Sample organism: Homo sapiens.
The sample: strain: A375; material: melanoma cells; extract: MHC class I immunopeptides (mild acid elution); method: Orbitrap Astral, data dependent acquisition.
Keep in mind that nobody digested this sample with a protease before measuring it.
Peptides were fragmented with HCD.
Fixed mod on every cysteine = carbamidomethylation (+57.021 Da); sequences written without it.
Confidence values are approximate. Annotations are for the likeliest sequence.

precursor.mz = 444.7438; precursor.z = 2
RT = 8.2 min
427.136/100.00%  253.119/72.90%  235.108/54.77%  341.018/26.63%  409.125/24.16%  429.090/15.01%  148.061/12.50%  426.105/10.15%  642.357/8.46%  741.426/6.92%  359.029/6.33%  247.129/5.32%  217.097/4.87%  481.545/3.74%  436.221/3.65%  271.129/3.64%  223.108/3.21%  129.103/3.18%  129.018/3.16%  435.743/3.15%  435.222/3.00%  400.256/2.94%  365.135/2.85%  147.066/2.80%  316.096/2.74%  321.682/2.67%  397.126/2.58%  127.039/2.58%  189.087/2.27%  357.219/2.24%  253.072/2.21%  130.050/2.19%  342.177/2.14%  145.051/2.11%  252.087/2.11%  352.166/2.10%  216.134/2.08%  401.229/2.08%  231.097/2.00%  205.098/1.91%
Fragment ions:
148.06,y1+
247.13,y2+
401.23,y8++
216.13,b2+
400.26,b4+
642.36,b7+
321.68,b7++
741.43,b8+
130.05,y1-H2O+
435.74,p-H2O++
Plausible peptides:
  SKLAGGQVE (80%)
  KSNLAQVE (10%)